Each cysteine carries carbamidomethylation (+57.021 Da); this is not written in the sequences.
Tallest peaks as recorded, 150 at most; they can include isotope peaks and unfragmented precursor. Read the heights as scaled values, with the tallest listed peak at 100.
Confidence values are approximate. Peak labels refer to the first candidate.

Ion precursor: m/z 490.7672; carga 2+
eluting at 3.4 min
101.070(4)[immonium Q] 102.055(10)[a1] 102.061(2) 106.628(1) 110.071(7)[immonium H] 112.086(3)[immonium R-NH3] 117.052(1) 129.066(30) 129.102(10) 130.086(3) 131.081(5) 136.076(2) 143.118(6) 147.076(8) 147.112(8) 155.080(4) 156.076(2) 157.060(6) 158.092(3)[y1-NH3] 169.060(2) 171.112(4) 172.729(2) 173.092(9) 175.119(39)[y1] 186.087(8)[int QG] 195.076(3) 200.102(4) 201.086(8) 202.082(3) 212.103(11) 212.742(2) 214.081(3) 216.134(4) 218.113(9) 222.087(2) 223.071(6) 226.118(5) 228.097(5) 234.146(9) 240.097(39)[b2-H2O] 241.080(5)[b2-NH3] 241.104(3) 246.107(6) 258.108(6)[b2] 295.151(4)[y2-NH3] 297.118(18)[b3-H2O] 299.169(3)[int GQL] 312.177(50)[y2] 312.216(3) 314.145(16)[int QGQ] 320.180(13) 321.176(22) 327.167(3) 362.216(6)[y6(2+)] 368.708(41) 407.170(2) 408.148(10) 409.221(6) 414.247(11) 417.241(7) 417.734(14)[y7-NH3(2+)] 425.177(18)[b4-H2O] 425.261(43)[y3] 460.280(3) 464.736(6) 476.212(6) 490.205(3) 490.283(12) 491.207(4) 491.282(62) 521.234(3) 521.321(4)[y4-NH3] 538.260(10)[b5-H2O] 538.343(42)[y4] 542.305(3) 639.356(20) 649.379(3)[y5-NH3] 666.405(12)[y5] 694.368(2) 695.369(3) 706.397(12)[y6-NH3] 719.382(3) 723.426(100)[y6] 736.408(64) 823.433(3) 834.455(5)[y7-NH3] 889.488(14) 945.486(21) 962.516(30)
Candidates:
1. EQGQLLHR (99%)
Mods: none
Elemental formula: C41H69N15O13
Calculated monoisotopic mass: 979.5199 Da
Intensity explained: 46%
Bonds covered: 6 of 7
Precursor neutral mass: 979.520 Da
Order not shown by the fragments: E1-Q2

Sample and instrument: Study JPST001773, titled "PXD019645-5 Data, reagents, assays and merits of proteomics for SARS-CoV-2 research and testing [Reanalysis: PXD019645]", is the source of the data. Proteins were subjected to digestion with trypsin. The mass spectrometer used for acquisition was Orbitrap Fusion Lumos.